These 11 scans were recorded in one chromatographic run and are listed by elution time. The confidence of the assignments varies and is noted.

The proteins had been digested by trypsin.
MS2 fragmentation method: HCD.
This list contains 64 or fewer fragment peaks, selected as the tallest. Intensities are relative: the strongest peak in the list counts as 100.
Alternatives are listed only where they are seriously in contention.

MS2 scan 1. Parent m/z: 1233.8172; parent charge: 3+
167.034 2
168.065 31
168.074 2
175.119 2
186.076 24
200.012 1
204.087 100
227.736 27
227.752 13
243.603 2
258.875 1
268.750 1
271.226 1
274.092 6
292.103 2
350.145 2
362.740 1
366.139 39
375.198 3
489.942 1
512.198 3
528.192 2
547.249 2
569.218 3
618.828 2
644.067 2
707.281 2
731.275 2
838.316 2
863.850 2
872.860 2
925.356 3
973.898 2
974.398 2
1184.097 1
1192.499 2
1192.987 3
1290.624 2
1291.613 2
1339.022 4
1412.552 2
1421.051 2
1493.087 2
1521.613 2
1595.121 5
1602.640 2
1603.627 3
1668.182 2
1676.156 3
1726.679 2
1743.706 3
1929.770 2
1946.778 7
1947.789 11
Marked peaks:
175.119	y1 +R
375.198	y3 +EA
547.249	y5 +GD
707.281	y6 +C[Carbamidomethyl]
838.316	y7 +M
925.356	y8 +S
168.065	ox HexNAc-2H2O
186.076	ox HexNAc-H2O
204.087	ox HexNAc
366.139	ox HexHexNAc
512.198	ox HexHexNAcFuc
528.192	ox Hex2HexNAc
973.898	Y1++
1743.706	Y0
1946.778	Y1
974.398	Y1++ isotope
1947.789	Y1 isotope
Ranked matches:
  LTSC[Carbamidomethyl]ATNASMC[Carbamidomethyl]GDEAR with an N-glycan of about 1956 Da, composition not settled: 90%
Measured neutral mass: 3698.430 Da

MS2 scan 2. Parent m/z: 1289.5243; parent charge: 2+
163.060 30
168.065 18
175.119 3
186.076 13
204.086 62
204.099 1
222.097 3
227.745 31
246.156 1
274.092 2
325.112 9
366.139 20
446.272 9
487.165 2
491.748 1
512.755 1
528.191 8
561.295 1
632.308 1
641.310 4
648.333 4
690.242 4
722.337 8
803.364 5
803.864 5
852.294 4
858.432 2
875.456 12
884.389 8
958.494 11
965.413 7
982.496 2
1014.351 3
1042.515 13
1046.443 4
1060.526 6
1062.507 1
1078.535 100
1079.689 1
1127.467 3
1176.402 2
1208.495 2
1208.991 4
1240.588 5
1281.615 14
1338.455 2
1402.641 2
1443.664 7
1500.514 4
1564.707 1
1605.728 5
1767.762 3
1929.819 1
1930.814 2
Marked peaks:
175.119	y1 +R
246.156	y2 +A
446.272	y4 +SL
561.295	y5 +D
648.333	y6 +S
168.065	ox HexNAc-2H2O
186.076	ox HexNAc-H2O
204.086	ox HexNAc
366.139	ox HexHexNAc
528.191	ox Hex2HexNAc
641.310	Y2++
722.337	Y3++
803.364	Y4++
875.456	Y0
884.389	Y5++
1078.535	Y1
1281.615	Y2
1443.664	Y3
1605.728	Y4
1767.762	Y5
803.864	Y4++ isotope
Ranked matches:
  N[Glycan:HexNAc2Hex8]LSDSLAR: 90%
Molecular formula: C99H168N14O64
Calculated monoisotopic mass: 2577.0322 Da
Share of listed intensity explained: 65%
Measured neutral mass: 2577.034 Da

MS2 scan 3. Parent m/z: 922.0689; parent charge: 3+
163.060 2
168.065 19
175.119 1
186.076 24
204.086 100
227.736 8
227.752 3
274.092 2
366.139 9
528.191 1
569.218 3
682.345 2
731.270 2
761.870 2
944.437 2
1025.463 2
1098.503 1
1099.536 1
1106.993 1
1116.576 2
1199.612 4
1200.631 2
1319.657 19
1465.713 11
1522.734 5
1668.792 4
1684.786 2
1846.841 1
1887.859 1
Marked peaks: nothing assigned
Ranked matches: no confident match
Measured neutral mass: 2763.185 Da

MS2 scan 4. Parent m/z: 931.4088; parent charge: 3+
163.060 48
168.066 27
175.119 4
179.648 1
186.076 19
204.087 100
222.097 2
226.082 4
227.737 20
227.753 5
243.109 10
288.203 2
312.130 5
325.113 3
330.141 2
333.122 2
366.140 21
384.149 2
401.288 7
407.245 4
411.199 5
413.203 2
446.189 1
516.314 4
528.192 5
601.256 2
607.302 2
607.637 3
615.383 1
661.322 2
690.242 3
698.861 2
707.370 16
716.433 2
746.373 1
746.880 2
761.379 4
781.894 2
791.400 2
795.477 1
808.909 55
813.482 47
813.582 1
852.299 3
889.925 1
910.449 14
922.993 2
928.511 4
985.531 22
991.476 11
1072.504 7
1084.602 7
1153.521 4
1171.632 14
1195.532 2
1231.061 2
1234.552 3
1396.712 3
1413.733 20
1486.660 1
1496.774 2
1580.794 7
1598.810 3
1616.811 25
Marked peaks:
175.119	y1 +R
288.203	y2 +I
401.288	y3 +L
516.314	y4 +D
615.383	y5 +V
716.433	y6 +T
813.482	y7 +P
407.245	y7++
928.511	y8 +D
985.531	y9 +G
1084.602	y10 +V
1171.632	y11 +S
243.109	b2 +NQ
330.141	b3 +S
601.256	b6 +VGD
795.477	y7-H2O
226.082	b2-NH3
312.130	b3-H2O
411.199	b4-H2O
168.066	ox HexNAc-2H2O
186.076	ox HexNAc-H2O
204.087	ox HexNAc
366.140	ox HexHexNAc
528.192	ox Hex2HexNAc
607.302	Y2+++
661.322	Y3+++
707.370	Y0++
808.909	Y1++
910.449	Y2++
991.476	Y3++
1072.504	Y4++
1153.521	Y5++
1413.733	Y0
1616.811	Y1
413.203	internal DPTV
607.637	Y2+++ isotope
Ranked matches:
  N[Glycan:HexNAc2Hex6]QSVGDPTVDLIR: 90%
Molecular formula: C111H186N20O62
Calculated monoisotopic mass: 2791.2016 Da
Share of listed intensity explained: 78%
Measured neutral mass: 2791.205 Da

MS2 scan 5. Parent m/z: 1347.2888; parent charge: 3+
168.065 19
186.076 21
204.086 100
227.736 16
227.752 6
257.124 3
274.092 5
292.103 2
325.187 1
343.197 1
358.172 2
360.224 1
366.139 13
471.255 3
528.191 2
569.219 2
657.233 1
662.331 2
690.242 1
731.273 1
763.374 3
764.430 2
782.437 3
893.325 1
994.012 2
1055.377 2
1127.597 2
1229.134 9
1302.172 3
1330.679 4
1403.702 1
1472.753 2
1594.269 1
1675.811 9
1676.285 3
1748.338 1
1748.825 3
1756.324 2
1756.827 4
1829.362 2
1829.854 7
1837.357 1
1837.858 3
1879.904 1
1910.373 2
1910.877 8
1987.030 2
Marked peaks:
662.331	y5
763.374	y6 +T
1472.753	y13
343.197	b3 +ITQ
471.255	b4 +Q
782.437	b7 +PLT
325.187	b3-H2O
764.430	b7-H2O
168.065	ox HexNAc-2H2O
186.076	ox HexNAc-H2O
204.086	ox HexNAc
366.139	ox HexHexNAc
528.191	ox Hex2HexNAc
1127.597	Y0++
1229.134	Y1++
1330.679	Y2++
257.124	internal QQ
358.172	internal TQQ
Ranked matches:
  ITQQPLTPASQVNLTC[Carbamidomethyl]QVQK, glycosylated (about 1785 Da of glycan, composition uncertain), taking the precursor as the M+1 isotope peak: 90%
Measured neutral mass: 4038.845 Da

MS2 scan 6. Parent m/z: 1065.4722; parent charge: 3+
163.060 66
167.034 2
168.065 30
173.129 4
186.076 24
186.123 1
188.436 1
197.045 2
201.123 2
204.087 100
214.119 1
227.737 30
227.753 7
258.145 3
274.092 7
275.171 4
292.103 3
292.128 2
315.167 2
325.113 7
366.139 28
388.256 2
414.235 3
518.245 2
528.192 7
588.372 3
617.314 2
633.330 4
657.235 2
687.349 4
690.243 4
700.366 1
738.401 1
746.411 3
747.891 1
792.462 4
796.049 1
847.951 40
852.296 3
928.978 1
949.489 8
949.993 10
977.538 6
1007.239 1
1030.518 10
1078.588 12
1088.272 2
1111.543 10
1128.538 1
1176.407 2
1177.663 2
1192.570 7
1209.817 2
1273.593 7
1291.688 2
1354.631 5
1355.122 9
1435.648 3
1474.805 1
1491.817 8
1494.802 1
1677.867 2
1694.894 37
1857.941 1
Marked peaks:
275.171	y2 +QK
388.256	y3 +I
588.372	y5 +SL
792.462	y7 +GF
977.538	y9 +GQ
1078.588	y10 +T
1177.663	y11 +V
201.123	b2 +SI
315.167	b3 +N
414.235	b4 +V
700.366	b7 +TGQ
258.145	y2-NH3
173.129	a2
168.065	ox HexNAc-2H2O
186.076	ox HexNAc-H2O
204.087	ox HexNAc
366.139	ox HexHexNAc
528.192	ox Hex2HexNAc
633.330	Y2+++
687.349	Y3+++
746.411	Y0++
847.951	Y1++
949.489	Y2++
1030.518	Y3++
1111.543	Y4++
1192.570	Y5++
1491.817	Y0
1694.894	Y1
186.123	internal NV-CO
214.119	internal NV
292.128	internal GFS
949.993	Y2++ isotope
Ranked matches:
  SINVTGQGFSLIQK plus an N-glycan near 1703 Da; its composition is open: 90%
Measured neutral mass: 3193.395 Da

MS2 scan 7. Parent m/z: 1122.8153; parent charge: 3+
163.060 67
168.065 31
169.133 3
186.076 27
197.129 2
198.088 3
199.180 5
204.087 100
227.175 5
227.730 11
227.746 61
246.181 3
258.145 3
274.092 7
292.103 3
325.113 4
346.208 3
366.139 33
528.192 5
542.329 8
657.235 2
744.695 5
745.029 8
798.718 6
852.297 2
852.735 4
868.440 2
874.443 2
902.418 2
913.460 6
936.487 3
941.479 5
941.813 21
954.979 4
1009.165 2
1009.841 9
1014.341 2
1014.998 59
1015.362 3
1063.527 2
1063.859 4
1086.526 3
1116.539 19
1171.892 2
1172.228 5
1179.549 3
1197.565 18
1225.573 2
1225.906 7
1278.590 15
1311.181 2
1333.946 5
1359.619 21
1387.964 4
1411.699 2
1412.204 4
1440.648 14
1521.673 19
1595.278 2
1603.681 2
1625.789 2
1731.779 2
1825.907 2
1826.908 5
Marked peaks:
246.181	y2 +VK
227.175	b2 +LL
913.460	b7
1179.549	b9 +EH
199.180	a2
168.065	ox HexNAc-2H2O
186.076	ox HexNAc-H2O
204.087	ox HexNAc
366.139	ox HexHexNAc
528.192	ox Hex2HexNAc
744.695	Y2+++
798.718	Y3+++
852.735	Y4+++
1014.998	Y1++
1116.539	Y2++
1197.565	Y3++
1278.590	Y4++
1359.619	Y5++
1825.907	Y0
745.029	Y2+++ isotope
1826.908	Y0 isotope
Ranked matches:
  LLFFDNYEHNTSVVK plus an N-glycan near 1541 Da; its composition is open: 90%
Measured neutral mass: 3365.424 Da

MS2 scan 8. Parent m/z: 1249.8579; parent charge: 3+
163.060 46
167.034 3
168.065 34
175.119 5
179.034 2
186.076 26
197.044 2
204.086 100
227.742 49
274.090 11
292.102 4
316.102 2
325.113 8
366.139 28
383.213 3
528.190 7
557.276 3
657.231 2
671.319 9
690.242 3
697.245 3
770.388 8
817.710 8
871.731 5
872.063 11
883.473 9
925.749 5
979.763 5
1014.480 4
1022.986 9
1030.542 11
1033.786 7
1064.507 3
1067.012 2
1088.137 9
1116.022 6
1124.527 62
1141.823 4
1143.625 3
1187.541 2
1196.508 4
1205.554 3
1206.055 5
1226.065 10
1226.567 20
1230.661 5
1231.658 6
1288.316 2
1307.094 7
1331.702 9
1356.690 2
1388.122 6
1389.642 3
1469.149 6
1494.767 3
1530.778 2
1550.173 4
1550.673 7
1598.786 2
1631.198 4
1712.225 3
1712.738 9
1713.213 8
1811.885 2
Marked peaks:
175.119	y1 +R
383.213	y3 +AH
557.276	y5 +SS
671.319	y6 +N
770.388	y7 +V
883.473	y8 +L
1030.542	y9 +F
1143.625	y10 +L
1230.661	y11 +S
1331.702	y12 +T
1494.767	y13 +Y
697.245	b6-NH3
168.065	ox HexNAc-2H2O
186.076	ox HexNAc-H2O
204.086	ox HexNAc
366.139	ox HexHexNAc
528.190	ox Hex2HexNAc
817.710	Y2+++
871.731	Y3+++
925.749	Y4+++
979.763	Y5+++
1022.986	Y0++
1124.527	Y1++
1226.065	Y2++
1307.094	Y3++
1388.122	Y4++
1469.149	Y5++
872.063	Y3+++ isotope
1226.567	Y2++ isotope
1231.658	y11 isotope
Ranked matches:
  DGTYNYTSLFLVNSSAHR carrying about 1703 Da of N-glycan of unsettled composition: 90%
Measured neutral mass: 3746.552 Da

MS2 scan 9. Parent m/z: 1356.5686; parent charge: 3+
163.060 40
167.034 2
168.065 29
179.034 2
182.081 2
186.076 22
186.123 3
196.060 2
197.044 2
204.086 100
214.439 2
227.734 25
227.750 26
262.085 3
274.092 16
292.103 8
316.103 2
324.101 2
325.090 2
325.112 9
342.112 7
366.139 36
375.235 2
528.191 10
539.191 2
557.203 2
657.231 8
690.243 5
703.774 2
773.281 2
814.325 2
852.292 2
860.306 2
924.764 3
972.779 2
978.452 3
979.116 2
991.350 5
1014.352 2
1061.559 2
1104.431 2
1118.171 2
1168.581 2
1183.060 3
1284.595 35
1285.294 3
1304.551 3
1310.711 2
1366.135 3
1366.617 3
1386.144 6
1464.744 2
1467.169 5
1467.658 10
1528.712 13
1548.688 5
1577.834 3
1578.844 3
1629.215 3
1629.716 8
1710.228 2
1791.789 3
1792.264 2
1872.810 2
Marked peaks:
182.081	y1 +Y
342.112	y2 +C[Carbamidomethyl]
557.203	y5 +GGT
773.281	y7 +DT
860.306	y8 +S
991.350	y9 +M
1104.431	y10 +I
1304.551	y12 +SL
1061.559	b10
324.101	y2-H2O
539.191	y5-H2O
168.065	ox HexNAc-2H2O
186.076	ox HexNAc-H2O
204.086	ox HexNAc
366.139	ox HexHexNAc
528.191	ox Hex2HexNAc
978.452	Y3+++
1183.060	Y0++
1284.595	Y1++
1386.144	Y2++
1467.169	Y3++
1629.215	Y5++
186.123	internal GK
262.085	internal TC[Carbamidomethyl]
1629.716	Y5++ isotope
Ranked matches:
  STGKPTLYNVSLIMSDTGGTC[Carbamidomethyl]Y carrying about 1703 Da of N-glycan of unsettled composition: 90%
Measured neutral mass: 4066.684 Da

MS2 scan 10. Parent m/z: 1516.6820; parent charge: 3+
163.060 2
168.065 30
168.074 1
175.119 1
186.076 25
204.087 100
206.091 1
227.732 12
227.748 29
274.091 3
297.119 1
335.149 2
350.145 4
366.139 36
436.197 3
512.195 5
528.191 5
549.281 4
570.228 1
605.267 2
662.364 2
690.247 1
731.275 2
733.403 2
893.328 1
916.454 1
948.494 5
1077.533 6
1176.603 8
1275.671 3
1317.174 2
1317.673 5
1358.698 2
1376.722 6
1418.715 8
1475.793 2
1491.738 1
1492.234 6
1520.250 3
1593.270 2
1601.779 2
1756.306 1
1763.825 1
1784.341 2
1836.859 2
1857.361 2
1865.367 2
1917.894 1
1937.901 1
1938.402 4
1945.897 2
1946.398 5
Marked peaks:
175.119	y1 +R
335.149	y2 +C[Carbamidomethyl]
436.197	y3 +T
549.281	y4 +L
662.364	y5 +I
733.403	y6 +A
948.494	y9 +GGT
1077.533	y10 +E
1176.603	y11 +V
1275.671	y12 +V
1376.722	y13 +T
1475.793	y14 +V
605.267	b6
916.454	b9 +PLT
1358.698	y13-H2O
168.065	ox HexNAc-2H2O
186.076	ox HexNAc-H2O
204.087	ox HexNAc
366.139	ox HexHexNAc
512.195	ox HexHexNAcFuc
528.191	ox Hex2HexNAc
1317.174	Y0++
1418.715	Y1++
1491.738	Y1+Fuc++
1520.250	Y2++
1593.270	Y2+Fuc++
1317.673	Y0++ isotope
Ranked matches:
  GSQGQFPLTQNVTVVEGGTAILTC[Carbamidomethyl]R plus an N-glycan near 1915 Da; its composition is open: 90%
Measured neutral mass: 4547.024 Da

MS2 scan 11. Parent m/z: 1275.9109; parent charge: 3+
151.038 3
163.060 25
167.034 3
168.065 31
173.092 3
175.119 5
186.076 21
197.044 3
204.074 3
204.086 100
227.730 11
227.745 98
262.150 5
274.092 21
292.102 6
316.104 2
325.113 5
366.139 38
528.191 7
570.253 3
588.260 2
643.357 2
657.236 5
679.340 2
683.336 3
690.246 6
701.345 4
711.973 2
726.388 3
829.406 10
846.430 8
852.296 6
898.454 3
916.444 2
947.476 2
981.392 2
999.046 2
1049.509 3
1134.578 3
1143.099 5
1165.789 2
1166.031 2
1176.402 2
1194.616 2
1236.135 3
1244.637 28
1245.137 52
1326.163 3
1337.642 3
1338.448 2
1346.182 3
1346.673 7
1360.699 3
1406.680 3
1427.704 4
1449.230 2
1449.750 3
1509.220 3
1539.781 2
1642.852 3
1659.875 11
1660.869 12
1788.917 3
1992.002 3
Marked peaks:
175.119	y1 +R
262.150	y2 +S
643.357	y6
173.092	b2 +TA
588.260	b7
701.345	b8 +L
829.406	b9 +Q
1642.852	b16
726.388	y7-H2O
570.253	b7-H2O
683.336	b8-H2O
168.065	ox HexNAc-2H2O
186.076	ox HexNAc-H2O
204.086	ox HexNAc
366.139	ox HexHexNAc
528.191	ox Hex2HexNAc
1143.099	Y0++
1244.637	Y1++
1346.182	Y2++
1245.137	Y1++ isotope
1346.673	Y2++ isotope
Ranked matches:
  TAADATGLQPILNQFTPANVSR carrying about 1541 Da of N-glycan of unsettled composition: 90%
Measured neutral mass: 3824.711 Da